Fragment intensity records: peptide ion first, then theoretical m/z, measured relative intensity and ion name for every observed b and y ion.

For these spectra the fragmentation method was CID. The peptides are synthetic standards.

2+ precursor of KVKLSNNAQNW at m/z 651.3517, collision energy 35
205.0972 25 y1
228.1707 89 b2
319.1401 278 y2
356.2656 164 b3
428.2560 63 b8^2+
447.1987 76 y3
469.3497 190 b4
492.2853 139 b9^2+
518.2358 76 y4
537.7700 63 y9^2+
549.3067 999 b10^2+
556.3817 63 b5
587.3042 63 y10^2+
632.2787 89 y5
670.4246 114 b6
746.3217 51 y6
784.4676 152 b7
833.3536 89 y7
855.5047 316 b8
946.4377 152 y8
983.5632 645 b9
1074.5327 177 y9
1097.6062 38 b10
1173.6011 89 y10

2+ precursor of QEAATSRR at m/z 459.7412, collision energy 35
175.1190 301 y1
258.1085 72 b2
295.6721 24 y5^2+
329.1456 60 b3
331.2201 999 y2
372.6854 72 b7^2+
395.7119 96 y7^2+
400.1827 48 b4
418.2521 60 y3
501.2303 48 b5
519.2997 60 y4
588.2624 48 b6
590.3369 60 y5
661.3740 120 y6
744.3635 156 b7

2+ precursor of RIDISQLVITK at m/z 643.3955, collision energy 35
248.1605 330 y2
270.1924 30 b2
287.2021 10 y5^2+
357.2007 30 b6^2+
361.2445 290 y3
385.2194 350 b3
413.7427 270 b7^2+
460.3130 110 y4
463.2769 190 b8^2+
498.3035 90 b4
519.8190 40 b9^2+
570.3428 230 b10^2+
573.3970 60 y5
585.3355 40 b5
701.4556 20 y6
713.3940 350 b6
788.4876 50 y7
826.4781 519 b7
901.5717 280 y8
925.5466 999 b8
1016.5986 50 y9
1038.6306 809 b9
1129.6827 30 y10
1139.6783 260 b10

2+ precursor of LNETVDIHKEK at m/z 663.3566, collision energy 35
228.1343 50 b2
276.1554 40 y2
327.7003 20 y5^2+
357.1768 40 b3
404.2504 50 y3
458.2245 30 b4
485.2718 20 y8^2+
541.3093 160 y4
549.7931 120 y9^2+
557.2930 30 b5
590.3038 70 b10^2+
606.8146 200 y10^2+
654.3933 999 y5
672.3199 30 b6
769.4203 180 y6
785.4039 20 b7
868.4887 130 y7
922.4629 100 b8
969.5364 190 y8
1050.5579 90 b9
1098.5790 100 y9
1179.6005 50 b10

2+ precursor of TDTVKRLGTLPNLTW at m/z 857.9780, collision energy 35
306.1448 20 y2
318.1296 20 b3
417.1980 20 b4
533.2719 10 y4
543.3193 20 b10^2+
591.8457 20 b11^2+
630.3246 519 y5
648.8671 100 b12^2+
649.8826 100 y11^2+
699.4168 50 y12^2+
701.3940 80 b6
705.4092 120 b13^2+
743.4086 120 y6
749.9407 210 y13^2+
755.9330 390 b14^2+
807.4541 10 y14^2+
814.4781 100 b7
871.4996 70 b8
901.4778 20 y8
972.5472 60 b9
1014.5618 50 y9
1085.6313 999 b10
1170.6630 140 y10
1182.6841 30 b11
1296.7271 40 b12
1298.7579 60 y11
1409.8110 50 b13

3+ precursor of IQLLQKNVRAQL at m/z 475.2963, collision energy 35
242.1499 110 b2
355.2340 30 b3
414.7561 20 y7^2+
419.7609 20 b7^2+
487.2987 50 y4
535.3275 90 y9^2+
547.3456 20 b9^2+
582.8642 100 b10^2+
586.3671 20 y5
591.8695 999 y10^2+
596.3766 10 b5
646.8935 300 b11^2+
655.8988 110 y11^2+
700.4100 20 y6

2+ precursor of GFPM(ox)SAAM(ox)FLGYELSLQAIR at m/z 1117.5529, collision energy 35
359.2401 43 y3
449.1853 21 b4
487.2987 97 y4
536.2173 21 b5
575.3168 21 y10^2+
600.3828 54 y5
607.2545 54 b6
631.8588 21 y11^2+
678.2916 32 b7
687.4148 226 y6
705.3930 11 y12^2+
778.9107 11 y13^2+
800.4988 161 y7
814.4293 32 y14^2+
825.3270 32 b8
893.4638 21 y16^2+
929.5414 269 y8
966.9815 32 y17^2+
972.3954 107 b9
1015.5079 999 y18^2+
1085.4795 666 b10
1089.0421 172 y19^2+
1092.6047 193 y9
1142.5009 54 b11
1149.6262 559 y10
1262.7103 236 y11
1305.5642 86 b12
1409.7787 172 y12
1434.6068 64 b13
1547.6909 97 b14
1556.8141 86 y13
1627.8512 150 y14
1634.7229 54 b15
1698.8883 43 y15
1747.8070 54 b16
1785.9204 43 y16
1875.8656 32 b17
1932.9558 11 y17
1946.9027 21 b18

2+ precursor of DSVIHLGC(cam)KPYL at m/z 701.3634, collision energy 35
295.1652 70 y2
302.1347 140 b3
392.2180 450 y3
415.2187 80 b4
441.7105 40 b8^2+
494.2577 619 y8^2+
505.7580 20 b9^2+
520.3130 150 y4
550.7997 350 y9^2+
552.2776 559 b5
554.2844 110 b10^2+
600.3339 130 y10^2+
635.8161 549 b11^2+
643.8499 569 y11^2+
665.3617 879 b6
680.3436 130 y5
722.3832 150 b7
737.3651 999 y6
850.4492 709 y7
882.4138 270 b8
987.5081 879 y8
1010.5088 869 b9
1100.5922 150 y9